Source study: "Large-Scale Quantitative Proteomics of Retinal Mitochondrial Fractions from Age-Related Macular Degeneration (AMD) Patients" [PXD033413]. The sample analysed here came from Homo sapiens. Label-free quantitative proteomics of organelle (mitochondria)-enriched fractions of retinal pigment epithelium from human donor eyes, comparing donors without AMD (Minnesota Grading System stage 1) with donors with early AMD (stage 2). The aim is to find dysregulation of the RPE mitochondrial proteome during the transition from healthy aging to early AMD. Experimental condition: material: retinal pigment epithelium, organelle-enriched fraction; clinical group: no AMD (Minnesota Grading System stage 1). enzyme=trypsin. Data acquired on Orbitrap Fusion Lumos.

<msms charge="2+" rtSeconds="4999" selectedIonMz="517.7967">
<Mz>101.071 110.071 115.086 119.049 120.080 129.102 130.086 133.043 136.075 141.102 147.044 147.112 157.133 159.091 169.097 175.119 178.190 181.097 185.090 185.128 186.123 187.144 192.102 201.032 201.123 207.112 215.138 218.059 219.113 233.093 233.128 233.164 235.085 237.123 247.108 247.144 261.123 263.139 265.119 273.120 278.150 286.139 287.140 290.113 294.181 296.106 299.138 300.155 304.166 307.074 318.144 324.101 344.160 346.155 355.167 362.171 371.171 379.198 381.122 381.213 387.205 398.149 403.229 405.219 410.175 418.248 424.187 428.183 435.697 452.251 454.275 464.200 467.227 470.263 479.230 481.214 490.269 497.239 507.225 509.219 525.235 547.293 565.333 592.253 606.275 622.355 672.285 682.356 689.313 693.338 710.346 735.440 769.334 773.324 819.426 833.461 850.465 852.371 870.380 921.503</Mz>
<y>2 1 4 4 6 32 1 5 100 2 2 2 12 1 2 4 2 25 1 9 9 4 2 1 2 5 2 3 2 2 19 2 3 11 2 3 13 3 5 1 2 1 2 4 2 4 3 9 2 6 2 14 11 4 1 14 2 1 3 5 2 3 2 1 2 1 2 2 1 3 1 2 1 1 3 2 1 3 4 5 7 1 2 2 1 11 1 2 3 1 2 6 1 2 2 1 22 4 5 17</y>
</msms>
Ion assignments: 147.112 [y1+], 294.181 [y2+], 381.213 [y3+], 452.251 [y4+], 565.333 [y5+], 622.355 [y6+], 735.440 [y7+], 850.465 [y8+], 921.503 [y9+], 185.128 [b2+], 300.155 [b3+], 470.263 [b5+], 129.102 [y1-H2O+], 130.086 [y1-NH3+], 157.133 [a2+], 286.139 [internal DLG], 120.080 [imm F]
Proposed peptide: IADLGLASFK, probability 99%
Chemical formula: C48H79N11O14
Monoisotopic mass: 1033.5808 Da
Bonds covered: 9 of 9